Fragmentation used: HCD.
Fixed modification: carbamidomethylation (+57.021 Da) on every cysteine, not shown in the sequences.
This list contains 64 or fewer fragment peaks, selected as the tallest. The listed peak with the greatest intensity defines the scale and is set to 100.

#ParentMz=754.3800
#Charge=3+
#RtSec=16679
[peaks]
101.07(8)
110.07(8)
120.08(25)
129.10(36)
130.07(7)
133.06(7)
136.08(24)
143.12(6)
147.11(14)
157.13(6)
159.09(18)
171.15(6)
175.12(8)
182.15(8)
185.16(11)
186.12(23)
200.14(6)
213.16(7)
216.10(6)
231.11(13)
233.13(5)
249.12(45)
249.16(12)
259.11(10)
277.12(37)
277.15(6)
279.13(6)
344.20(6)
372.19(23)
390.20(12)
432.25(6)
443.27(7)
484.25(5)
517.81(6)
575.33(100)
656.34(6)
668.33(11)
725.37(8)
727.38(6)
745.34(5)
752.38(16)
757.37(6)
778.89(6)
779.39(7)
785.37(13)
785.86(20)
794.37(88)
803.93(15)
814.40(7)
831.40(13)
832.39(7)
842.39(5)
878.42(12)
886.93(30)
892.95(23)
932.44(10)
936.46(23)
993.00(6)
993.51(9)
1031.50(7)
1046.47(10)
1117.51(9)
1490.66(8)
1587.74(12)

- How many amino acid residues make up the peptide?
  It has 19 residues.

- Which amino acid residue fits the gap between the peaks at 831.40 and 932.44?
  The gap amounts to 101.04; the matching residue is threonine (T) at residue mass 101.05.

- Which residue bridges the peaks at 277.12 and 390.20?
  gap=113.08; residue=leucine or isoleucine (L/I); residue mass=113.08

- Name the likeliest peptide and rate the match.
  {"EFLVGKPPFEANTYQETYK": "near certain"}

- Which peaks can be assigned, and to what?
  imm Q = 101.07, imm F = 120.08, y1-18 = 129.10, imm Y = 136.08, y1 = 147.11, internal LV-28 = 185.16, internal GK = 186.12, internal LV = 213.16, internal NT = 216.10, a2 = 249.12, b2-18 = 259.11, b2 = 277.12, b3-18 = 372.19, b3 = 390.20, b12-18^2 = 656.34, y5 = 668.33, y13-18^2 = 785.37, y13-17^2 = 785.86, y13^2 = 794.37, y6 = 831.40, y15-17^2 = 878.42, y15^2 = 886.93, y7 = 932.44, y16^2 = 936.46, y17^2 = 993.00, y8 = 1046.47, y13 = 1587.74

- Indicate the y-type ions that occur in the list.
  y1, y5, y6, y7, y8, y13, y15, y16 and y17.

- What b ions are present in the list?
  b2 and b3.